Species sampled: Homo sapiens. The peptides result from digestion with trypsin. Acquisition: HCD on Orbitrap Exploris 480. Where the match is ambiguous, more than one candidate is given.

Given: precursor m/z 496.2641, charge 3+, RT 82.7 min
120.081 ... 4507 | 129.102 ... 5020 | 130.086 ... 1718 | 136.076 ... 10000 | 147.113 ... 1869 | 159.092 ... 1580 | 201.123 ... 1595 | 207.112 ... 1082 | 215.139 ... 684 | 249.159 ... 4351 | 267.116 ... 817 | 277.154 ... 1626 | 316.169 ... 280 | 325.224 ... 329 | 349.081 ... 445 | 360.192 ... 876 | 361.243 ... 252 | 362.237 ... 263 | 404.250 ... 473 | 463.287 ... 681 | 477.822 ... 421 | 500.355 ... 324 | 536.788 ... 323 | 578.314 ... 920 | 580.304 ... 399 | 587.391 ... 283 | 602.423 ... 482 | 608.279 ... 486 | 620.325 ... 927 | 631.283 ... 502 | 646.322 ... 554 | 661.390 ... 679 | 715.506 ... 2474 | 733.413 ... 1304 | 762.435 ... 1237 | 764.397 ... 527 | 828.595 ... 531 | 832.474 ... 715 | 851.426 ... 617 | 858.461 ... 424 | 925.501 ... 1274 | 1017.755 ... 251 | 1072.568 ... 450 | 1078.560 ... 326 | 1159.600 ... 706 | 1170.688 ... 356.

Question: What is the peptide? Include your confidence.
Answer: VDISFYTSLKGEK
Confidence in the match: 99%

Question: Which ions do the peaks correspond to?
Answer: 120.08 [imm. F], 129.10 [y1-H2O], 130.09 [y1-NH3], 136.08 [imm. Y], 147.11 [y1], 201.12 [internal IS], 536.79 [y9++], 580.30 [y10++], 661.39 [y6], 762.44 [y7], 925.50 [y8], 1072.57 [y9], 1159.60 [y10]

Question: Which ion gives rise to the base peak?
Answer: m/z 136.076 is labelled imm. Y, which refers to the immonium ion of tyrosine.